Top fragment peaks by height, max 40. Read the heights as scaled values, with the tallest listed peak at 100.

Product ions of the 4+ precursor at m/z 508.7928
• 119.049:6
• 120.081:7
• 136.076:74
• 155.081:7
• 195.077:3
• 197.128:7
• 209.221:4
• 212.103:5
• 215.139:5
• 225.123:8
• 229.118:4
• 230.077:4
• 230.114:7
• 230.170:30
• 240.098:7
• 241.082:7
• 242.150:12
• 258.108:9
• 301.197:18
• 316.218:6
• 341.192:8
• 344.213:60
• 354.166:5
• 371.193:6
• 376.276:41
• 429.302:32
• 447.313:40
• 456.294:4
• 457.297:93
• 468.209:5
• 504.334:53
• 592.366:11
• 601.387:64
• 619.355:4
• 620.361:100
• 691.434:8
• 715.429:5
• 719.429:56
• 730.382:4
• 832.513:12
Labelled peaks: 376.276: y1+ +K(+229.16) | 447.313: y2+ +A | 504.334: y3+ +G | 601.387: y4+ +P | 301.197: y4++ | 715.429: y5+ +N | 344.213: b1+ +(+229.16)-N | 457.297: b2+ +I | 620.361: b3+ +Y | 719.429: b4+ +V | 832.513: b5+ +L | 316.218: a1+ | 429.302: a2+ | 592.366: a3+ | 691.434: a4+ | 155.081: internal PG | 212.103: internal NP | 229.118: internal LD | 230.077: internal DN | 230.114: internal QE-CO | 240.098: internal QE-H2O | 242.150: internal LQ | 258.108: internal QE | 371.193: internal LQE | 136.076: Y immonium | 230.170: intact tag
Top hit: (+229.16)-NIYVLQELDNPGAK(+229.16)
Match confidence: 0.99
Runners-up: none close
Mods: a TMT 6/10/11-plex tag on the N-terminus and a TMT 6/10/11-plex tag on K14
Elemental formula: C86[13C]8H152N20[15N]2O27
Error: +0.7 ppm
Explained intensity: 91%
Bonds covered: 10 of 13
Species: Homo sapiens
Measured neutral mass: 2031.142 Da
Order not fixed by the main ion series: Q6-D9

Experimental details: The sample is from Homo sapiens. Digested with trypsin. Spectra from Q Exactive HF, fragmentation method HCD.